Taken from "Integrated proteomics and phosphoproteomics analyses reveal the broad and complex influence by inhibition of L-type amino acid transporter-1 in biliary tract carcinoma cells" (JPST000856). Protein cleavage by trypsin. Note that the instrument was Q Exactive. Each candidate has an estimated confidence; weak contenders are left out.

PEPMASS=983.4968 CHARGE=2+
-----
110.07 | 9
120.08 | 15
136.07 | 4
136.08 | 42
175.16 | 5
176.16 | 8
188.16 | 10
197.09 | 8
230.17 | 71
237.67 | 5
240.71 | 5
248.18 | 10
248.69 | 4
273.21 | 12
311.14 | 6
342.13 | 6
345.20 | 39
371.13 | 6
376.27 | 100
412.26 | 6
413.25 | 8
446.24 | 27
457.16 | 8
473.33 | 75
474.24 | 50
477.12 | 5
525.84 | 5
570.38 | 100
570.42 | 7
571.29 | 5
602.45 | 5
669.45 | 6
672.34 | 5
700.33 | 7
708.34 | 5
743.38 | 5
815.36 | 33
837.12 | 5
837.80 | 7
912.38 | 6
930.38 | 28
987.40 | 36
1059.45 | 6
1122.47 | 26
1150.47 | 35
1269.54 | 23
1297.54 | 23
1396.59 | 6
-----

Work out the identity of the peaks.
376.27 y1 | 473.33 y2 | 570.38 y3 | 669.45 y4 | 345.20 b1 | 474.24 b2 | 571.29 b3 | 700.33 b4 | 815.36 b5 | 930.38 b6 | 987.40 b7 | 1150.47 b8 | 1297.54 b9 | 912.38 b6-H2O | 446.24 a2 | 1122.47 a8 | 1269.54 a9 | 311.14 internal YF | 342.13 internal PED | 457.16 internal PEDD | 120.08 F immonium | 136.08 Y immonium | 230.17 intact tag

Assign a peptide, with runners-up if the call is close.
[+229.1629]-DEPEDDGYFVPPK[+229.1629]
Match confidence: 0.99